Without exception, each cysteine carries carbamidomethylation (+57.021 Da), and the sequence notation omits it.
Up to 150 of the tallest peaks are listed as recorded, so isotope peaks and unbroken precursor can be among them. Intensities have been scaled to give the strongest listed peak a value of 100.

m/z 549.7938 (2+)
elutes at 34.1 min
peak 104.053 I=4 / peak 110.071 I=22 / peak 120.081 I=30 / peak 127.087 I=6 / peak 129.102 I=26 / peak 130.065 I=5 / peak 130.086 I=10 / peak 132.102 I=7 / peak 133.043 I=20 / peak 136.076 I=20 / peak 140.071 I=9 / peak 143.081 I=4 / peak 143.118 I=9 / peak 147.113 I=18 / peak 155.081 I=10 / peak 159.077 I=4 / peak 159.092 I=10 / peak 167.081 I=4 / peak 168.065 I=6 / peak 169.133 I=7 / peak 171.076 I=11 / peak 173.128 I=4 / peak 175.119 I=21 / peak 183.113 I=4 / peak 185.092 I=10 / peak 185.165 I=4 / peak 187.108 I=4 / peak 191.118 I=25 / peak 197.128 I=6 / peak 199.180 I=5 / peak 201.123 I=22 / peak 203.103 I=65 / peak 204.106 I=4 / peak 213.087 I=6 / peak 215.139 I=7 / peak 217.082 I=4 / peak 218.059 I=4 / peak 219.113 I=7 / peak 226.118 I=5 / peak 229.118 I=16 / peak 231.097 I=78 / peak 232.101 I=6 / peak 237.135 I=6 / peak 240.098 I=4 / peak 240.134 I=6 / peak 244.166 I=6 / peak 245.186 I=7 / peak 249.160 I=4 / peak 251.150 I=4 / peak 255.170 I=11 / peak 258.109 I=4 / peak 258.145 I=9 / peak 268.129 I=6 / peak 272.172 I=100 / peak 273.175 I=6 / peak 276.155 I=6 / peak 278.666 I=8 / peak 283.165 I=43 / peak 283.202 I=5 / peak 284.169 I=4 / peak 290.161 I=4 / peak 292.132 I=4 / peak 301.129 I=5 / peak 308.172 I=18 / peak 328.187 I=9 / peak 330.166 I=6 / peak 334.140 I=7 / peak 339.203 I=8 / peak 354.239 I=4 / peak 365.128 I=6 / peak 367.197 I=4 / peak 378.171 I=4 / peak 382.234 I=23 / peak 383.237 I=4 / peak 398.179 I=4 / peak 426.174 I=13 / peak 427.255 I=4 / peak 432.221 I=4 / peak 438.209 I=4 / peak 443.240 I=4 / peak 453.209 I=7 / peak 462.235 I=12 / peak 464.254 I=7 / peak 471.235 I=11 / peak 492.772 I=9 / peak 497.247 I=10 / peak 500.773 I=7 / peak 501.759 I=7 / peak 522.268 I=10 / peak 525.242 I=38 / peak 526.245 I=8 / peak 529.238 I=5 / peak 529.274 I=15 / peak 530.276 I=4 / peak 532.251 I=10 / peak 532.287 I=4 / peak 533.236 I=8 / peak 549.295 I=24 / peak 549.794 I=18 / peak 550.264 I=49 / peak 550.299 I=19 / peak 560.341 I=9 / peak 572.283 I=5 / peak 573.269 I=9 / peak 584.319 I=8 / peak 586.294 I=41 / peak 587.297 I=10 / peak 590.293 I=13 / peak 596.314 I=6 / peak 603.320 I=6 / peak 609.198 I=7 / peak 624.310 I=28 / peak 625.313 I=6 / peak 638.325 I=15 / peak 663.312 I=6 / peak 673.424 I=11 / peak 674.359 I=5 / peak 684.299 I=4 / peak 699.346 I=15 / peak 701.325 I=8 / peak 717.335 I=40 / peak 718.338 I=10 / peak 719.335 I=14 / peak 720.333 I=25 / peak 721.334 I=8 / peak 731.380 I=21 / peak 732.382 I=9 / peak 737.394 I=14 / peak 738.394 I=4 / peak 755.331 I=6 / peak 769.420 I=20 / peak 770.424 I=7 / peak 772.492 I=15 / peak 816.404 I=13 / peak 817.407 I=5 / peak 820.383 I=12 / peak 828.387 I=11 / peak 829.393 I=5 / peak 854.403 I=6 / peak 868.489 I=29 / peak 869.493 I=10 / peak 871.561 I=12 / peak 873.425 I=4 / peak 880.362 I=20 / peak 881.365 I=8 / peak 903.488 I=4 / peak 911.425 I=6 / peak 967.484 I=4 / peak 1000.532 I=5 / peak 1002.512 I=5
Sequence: TEVSSNHVLI
Certainty: 55%
Other possibilities: none of these (45%)
Observed mass: 1097.573 Da
Assigned peaks: 132.102 = y1, 245.186 = y2, 769.420 = y7, 868.489 = y8, 231.097 = b2, 330.166 = b3, 755.331 = b7, 378.171 = b7^2, 854.403 = b8, 967.484 = b9, 213.087 = b2-H2O, 203.103 = a2, 549.794 = precursor^2, 110.071 = immonium H, 204.106 = a2 13C, 232.101 = b2 13C, 550.299 = precursor^2 13C, 770.424 = y7 13C, 869.493 = y8 13C

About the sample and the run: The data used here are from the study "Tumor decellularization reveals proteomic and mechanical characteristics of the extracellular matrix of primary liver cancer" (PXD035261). Material from Homo sapiens was analysed. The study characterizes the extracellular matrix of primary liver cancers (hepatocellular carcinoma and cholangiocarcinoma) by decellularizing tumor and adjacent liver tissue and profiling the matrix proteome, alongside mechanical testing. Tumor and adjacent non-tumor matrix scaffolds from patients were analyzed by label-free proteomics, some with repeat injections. The protein sample was treated with trypsin for digestion. MS/MS on Orbitrap Fusion Lumos, fragmentation by HCD.